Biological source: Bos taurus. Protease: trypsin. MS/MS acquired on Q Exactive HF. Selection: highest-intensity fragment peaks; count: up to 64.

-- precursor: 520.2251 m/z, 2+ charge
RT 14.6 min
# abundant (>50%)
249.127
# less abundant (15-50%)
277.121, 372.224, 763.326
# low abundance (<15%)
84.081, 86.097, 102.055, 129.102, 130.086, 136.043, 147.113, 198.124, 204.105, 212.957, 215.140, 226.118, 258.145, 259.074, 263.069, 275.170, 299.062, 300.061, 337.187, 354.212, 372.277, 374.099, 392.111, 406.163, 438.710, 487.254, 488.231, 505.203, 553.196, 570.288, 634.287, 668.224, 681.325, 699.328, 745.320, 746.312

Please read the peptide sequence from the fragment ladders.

The precursor sits at m/z 520.2251 with charge 2+, so the neutral mass is 1038.436 Da.

From the C-terminus, the y series, with water plus one proton (19.018) as its origin:
y1 147.113: +128.095 = K
y2 275.170: +128.057 = Q
y3 372.224: +97.054 = P
y4 487.254: +115.030 = D
y5 634.287: +147.033 = M(+15.99)
y6 763.326: +129.039 = E
Gap from the last y ion to MH+: 276.12 = tentatively E + F, order unknown

In the b series, reading runs from the N-terminus and begins at a proton (1.007):
b2 277.121: +276.114 = tentatively E + F, order unknown
b3 406.163: +129.042 = E
b4 553.196: +147.033 = M(+15.99)
b5 668.224: +115.028 = D
Last b ion to whole peptide (MH+, less water): 353.21 = a gap, left open

That gives [gap 276.114]EM(ox)DPQK; these steps do not settle the rest.

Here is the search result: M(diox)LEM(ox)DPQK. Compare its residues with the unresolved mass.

The gap of 276.114 is M(diox)L, calculated 276.114.
The whole peptide comes to 1038.436 Da, against 1038.436 measured.

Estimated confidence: 90%
Annotated peaks: 249.13 a2+, 372.22 y3+, 763.33 y6+, 277.12 b2+, 634.29 y5+, 699.33 y6-CH4SO+, 147.11 y1+, 226.12 internal PQ, 86.10 Imm-L/I, 406.16 b3+, 487.25 y4+, 745.32 y6-H2O+, 129.10 y1-H2O+, 374.10 internal EM(ox)D-H2O, 130.09 y1-NH3+, 136.04 a1+, 258.15 y2-NH3+, 84.08 Imm-K-NH3, 570.29 y5-CH4SO+, 668.22 b5+, 392.11 internal EM(ox)D, 553.20 b4+, 746.31 y6-NH3+, 275.17 y2+, 354.21 y3-H2O+, 438.71 y7++, 263.07 internal M(ox)D, 198.12 internal PQ-CO, 102.06 Imm-E